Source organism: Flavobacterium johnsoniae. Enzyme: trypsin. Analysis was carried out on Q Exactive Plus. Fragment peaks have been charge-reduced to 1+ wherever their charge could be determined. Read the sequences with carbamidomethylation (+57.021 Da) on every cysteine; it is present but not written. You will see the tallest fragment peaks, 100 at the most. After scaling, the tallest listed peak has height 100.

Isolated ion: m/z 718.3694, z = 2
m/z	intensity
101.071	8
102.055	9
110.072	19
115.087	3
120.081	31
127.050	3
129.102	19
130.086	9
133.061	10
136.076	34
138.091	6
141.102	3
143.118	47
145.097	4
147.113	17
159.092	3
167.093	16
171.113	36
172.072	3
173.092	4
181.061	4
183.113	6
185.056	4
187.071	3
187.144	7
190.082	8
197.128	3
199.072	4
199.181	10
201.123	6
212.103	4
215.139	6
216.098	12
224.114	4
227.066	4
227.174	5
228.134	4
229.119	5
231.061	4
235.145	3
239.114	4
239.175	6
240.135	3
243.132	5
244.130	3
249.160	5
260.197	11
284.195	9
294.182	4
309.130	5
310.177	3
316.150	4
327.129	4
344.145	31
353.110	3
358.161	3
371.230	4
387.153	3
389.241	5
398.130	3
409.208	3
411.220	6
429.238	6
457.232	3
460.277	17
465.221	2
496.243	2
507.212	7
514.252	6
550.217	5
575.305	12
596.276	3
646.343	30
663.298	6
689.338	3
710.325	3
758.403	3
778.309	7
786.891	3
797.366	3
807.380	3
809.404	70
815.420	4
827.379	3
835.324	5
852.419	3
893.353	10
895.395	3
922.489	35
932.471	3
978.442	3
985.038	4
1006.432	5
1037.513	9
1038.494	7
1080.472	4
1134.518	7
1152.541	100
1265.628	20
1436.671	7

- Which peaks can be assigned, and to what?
  y1 +K 147.113, y2 +I 260.197, y3 +E 389.241, y4 +A 460.277, y5 +D 575.305, y6 +A 646.343, y7 +Y 809.404, y8 +I 922.489, y9 +D 1037.513, y10 +N(deam) 1152.541, y11 +L 1265.628, b2 +GL 171.113, b3 +L 284.195, b5 +N(deam)D 514.252, y1-H2O 129.102, y1-NH3 130.086, y3-H2O 371.230, b5-H2O 496.243, a2 143.118, internal-AD 187.071, internal-LL-CO 199.181, internal-LN(deam)-CO 201.123, internal-LL 227.174, internal-LN(deam) 229.119, internal-N(deam)D 231.061, internal-LN(deam)D 344.145, internal-ADAE 387.153, internal-LLN(deam)D 457.232, internal-N(deam)DIY 507.212, imm. E 102.055, imm. Y 136.076

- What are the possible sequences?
  GLLN(deam)DIYADAEIK, probability 0.99

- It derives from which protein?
  TonB-dependent receptor (BKM63_07250, A0A1J7BVF0), residues 555 to 567; the same sequence is also encoded elsewhere (other genes: 1).

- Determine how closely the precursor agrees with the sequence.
  The calculated m/z comes out at 718.3694, for an error of 0.0 ppm.